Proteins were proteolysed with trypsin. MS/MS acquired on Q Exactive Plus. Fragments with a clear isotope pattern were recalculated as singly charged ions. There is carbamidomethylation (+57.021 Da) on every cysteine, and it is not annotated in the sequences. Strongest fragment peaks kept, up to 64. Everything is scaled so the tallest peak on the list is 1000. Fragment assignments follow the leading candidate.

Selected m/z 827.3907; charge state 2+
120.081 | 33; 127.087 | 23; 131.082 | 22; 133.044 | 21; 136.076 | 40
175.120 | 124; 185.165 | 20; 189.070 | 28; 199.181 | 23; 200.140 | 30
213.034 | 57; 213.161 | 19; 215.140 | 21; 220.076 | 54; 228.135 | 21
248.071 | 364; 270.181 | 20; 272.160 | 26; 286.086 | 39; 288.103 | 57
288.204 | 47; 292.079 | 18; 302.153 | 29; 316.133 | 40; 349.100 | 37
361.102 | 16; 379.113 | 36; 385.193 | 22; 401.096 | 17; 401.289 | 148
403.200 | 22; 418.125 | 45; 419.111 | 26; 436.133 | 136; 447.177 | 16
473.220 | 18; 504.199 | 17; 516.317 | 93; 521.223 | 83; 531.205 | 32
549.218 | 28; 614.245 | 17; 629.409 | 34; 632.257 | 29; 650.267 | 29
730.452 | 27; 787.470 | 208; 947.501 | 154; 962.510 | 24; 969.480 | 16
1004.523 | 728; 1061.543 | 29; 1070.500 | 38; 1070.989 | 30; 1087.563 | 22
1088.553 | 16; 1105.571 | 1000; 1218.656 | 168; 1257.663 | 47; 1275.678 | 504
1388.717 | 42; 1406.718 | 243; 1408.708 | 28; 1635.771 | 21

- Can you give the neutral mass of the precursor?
  Evaluating 2 × (m/z − 1.00728) gives 1652.767 Da.

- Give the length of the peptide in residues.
  Length: 15 residues.

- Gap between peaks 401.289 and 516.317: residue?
  The gap is 115.028, which matches aspartate (D), residue mass 115.027.

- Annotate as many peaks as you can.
  175.12 = y1 +R, 288.20 = y2 +L, 401.29 = y3 +L, 516.32 = y4 +D, 730.45 = y6 +TI, 787.47 = y7 +G, 947.50 = y8 +C, 1004.52 = y9 +G, 1105.57 = y10 +T, 1218.66 = y11 +L, 1275.68 = y12 +G, 1406.72 = y13 +M, 248.07 = b2 +SC, 379.11 = b3 +M, 436.13 = b4 +G, 549.22 = b5 +L, 650.27 = b6 +T, 1087.56 = y10-18, 1088.55 = y10-17, 1257.66 = y12-18, 1388.72 = y13-18, 361.10 = b3-18, 418.13 = b4-18, 531.21 = b5-18, 632.26 = b6-18, 220.08 = a2, 521.22 = a5, 189.07 = internal MG, 215.14 = internal LT, 272.16 = internal GLT, 292.08 = internal CM, 302.15 = internal MGL, 349.10 = internal CMG, 403.20 = internal MGLT, 133.04 = imm. C(cam)

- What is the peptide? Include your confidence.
  SCMGLTGCGTIDLLR
Estimated confidence: 0.99